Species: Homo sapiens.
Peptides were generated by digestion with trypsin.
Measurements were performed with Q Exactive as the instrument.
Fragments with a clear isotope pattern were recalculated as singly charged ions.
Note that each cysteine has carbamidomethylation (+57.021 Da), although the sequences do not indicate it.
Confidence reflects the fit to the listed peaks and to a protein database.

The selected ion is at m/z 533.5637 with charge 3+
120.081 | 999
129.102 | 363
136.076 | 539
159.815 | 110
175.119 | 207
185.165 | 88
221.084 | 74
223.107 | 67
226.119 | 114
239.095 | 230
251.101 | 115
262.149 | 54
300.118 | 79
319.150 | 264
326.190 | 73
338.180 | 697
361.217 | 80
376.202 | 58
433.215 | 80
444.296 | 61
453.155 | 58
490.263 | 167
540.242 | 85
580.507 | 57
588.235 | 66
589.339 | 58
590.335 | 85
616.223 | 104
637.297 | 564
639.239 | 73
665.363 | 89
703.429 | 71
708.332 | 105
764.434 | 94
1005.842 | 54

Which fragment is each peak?
175.119 [y1]; 338.180 [y2]; 540.242 [y4]; 637.297 [y5]; 319.150 [y5^2+]; 708.332 [y6]; 251.101 [b2]; 453.155 [b4]; 616.223 [b5]; 223.107 [a2]; 300.118 [internal PSD]; 120.081 [imm(F)]; 136.076 [imm(Y)]

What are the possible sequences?
YSSDYFQAPSDYR
Confidence in the match: 0.99
Could also be: none

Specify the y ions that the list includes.
y1, y2, y4, y5 and y6.

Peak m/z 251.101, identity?
The ion b2 gives the peak at m/z 251.101; it corresponds to the first 2 residues (YS), charge 1+.

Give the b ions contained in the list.
b2, b4 and b5.

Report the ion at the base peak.
mz=120.081; ion=imm(F); description=the immonium ion of phenylalanine